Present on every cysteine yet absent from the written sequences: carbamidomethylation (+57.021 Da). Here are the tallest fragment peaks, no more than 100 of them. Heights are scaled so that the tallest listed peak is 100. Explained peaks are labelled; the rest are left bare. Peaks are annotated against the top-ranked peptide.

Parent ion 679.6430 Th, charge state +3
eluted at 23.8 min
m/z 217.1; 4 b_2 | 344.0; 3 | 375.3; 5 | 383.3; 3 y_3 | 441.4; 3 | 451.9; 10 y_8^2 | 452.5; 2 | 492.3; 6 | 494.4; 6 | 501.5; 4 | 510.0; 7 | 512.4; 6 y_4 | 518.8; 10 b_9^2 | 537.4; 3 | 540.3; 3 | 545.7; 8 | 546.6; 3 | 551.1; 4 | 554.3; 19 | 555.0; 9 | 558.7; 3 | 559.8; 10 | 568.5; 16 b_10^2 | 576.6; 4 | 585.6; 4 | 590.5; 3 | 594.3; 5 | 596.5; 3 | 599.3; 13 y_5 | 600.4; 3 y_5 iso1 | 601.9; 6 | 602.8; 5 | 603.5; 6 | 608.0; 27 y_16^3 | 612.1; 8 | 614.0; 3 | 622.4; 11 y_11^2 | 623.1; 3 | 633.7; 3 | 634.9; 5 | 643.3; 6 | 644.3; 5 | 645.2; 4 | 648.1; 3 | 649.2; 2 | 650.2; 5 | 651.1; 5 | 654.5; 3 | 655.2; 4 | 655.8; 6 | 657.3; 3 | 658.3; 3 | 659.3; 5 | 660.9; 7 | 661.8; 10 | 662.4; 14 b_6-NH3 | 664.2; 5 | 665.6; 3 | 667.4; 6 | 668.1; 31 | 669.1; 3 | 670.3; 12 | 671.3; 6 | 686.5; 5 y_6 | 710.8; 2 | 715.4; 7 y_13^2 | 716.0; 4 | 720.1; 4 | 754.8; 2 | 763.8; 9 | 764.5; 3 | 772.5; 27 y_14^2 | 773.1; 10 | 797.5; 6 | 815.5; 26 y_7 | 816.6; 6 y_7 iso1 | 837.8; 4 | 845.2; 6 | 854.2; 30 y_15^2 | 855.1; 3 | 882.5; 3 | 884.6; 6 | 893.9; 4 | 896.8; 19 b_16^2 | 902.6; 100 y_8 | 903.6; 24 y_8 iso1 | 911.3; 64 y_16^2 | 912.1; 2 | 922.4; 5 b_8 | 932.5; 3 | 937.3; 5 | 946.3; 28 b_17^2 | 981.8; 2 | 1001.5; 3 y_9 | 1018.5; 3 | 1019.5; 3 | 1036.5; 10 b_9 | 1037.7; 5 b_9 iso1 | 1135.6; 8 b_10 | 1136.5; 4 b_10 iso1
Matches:
  SENYNADKNVSESSEHVK, probability 99%
PTMs: none
Precursor error: -0.5 ppm
Explained intensity: 56%
Bonds covered: 15 of 17
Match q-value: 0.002
Source protein: U1 small nuclear ribonucleoprotein component SNU71 (SNU71, P53207)
Protein positions: 480-497
Species: Saccharomyces cerevisiae

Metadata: Species: Saccharomyces cerevisiae. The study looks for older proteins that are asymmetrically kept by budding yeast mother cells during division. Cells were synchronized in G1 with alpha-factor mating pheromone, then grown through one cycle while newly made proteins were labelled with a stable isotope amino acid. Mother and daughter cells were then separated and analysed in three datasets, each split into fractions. Sample details: material: daughter cells; treatment: alpha-factor synchronization; time: one cell cycle after G1 release; fraction: fraction 6. Enzyme: trypsin. The data come from LTQ Orbitrap. MS2 resolution: low (0.5 m/z tolerance).